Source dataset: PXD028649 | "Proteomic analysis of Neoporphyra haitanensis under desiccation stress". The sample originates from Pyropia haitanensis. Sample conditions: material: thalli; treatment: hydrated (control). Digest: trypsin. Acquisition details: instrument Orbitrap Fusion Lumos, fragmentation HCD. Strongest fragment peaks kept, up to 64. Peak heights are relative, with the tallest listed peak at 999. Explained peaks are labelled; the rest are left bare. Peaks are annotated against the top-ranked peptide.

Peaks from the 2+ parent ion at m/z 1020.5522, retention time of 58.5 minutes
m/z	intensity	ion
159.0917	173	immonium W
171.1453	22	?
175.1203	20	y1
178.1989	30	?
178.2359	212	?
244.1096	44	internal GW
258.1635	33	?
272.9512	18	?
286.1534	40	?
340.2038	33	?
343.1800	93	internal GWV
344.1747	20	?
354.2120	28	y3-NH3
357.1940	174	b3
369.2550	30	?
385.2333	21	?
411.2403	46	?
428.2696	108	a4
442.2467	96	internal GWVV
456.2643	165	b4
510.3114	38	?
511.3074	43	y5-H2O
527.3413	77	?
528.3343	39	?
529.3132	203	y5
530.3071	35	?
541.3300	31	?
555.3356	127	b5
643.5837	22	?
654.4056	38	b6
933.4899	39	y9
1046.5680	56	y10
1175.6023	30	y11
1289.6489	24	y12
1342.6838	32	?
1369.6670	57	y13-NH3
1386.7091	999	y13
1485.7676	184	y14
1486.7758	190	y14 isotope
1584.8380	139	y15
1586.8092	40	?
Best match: LGWVVVPNELAFADGTPVR
Confidence in the match: 0.98
Could also be: nothing close
Chemical formula: C95H146N24O26 | Calculated mass: 2039.0840 Da | Backbone bonds with an ion: 10 of 18 | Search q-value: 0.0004 | Residues the ladder does not order: L1-W3, A11-D14, G15-V18